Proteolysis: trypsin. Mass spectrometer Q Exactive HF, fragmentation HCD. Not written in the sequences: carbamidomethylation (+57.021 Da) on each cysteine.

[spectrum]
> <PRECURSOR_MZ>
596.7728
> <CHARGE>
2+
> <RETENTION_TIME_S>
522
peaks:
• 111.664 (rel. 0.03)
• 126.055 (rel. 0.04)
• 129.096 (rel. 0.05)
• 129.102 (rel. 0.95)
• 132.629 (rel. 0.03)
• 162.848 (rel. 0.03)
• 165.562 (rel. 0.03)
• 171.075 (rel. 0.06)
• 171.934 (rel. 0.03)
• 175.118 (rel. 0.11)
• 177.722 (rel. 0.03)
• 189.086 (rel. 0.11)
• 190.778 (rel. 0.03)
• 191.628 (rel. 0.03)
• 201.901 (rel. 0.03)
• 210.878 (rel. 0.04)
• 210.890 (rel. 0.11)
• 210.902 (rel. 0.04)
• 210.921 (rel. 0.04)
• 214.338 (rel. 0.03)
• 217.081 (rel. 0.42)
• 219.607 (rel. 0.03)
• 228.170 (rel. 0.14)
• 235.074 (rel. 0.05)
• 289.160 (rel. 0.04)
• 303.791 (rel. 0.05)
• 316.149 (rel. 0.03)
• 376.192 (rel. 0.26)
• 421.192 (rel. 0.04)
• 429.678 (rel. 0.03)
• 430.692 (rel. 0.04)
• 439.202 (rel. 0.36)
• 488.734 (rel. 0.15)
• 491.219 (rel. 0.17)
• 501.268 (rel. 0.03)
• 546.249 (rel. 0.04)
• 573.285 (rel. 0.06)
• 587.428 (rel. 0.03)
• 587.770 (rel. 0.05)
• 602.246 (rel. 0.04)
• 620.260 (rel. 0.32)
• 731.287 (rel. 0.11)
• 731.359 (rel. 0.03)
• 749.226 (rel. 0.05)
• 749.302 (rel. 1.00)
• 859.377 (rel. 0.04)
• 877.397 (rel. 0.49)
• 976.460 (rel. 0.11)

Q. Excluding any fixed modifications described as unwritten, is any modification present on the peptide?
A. None to report.

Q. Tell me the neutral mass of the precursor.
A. M = (m/z − 1.00728) × 2 = 1191.531 Da.

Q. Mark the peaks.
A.
175.118,y1 +R
289.160,y2 +N
376.192,y3 +S
491.219,y4 +D
620.260,y5 +E
749.302,y6 +E
877.397,y7 +K
439.202,y7++
976.460,y8 +V
488.734,y8++
546.249,y9++ +D
217.081,b2 +TD
316.149,b3 +V
573.285,b5 +KE
602.246,y5-H2O
731.287,y6-H2O
430.692,y7-NH3++
189.086,a2
587.770,precursor-H2O++
228.170,int(VK)

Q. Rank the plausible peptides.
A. TDVKEEDSNR, probability 0.99

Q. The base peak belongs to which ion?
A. That peak, m/z 749.302, is y6: the last 6 residues (EEDSNR), charge 1+.

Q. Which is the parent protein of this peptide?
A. Uncharacterized protein LOC116286621 (LOC116286621, A0A6P8GZW3, Actinia tenebrosa), residues 111 to 120; number of other genes with the same peptide: 1.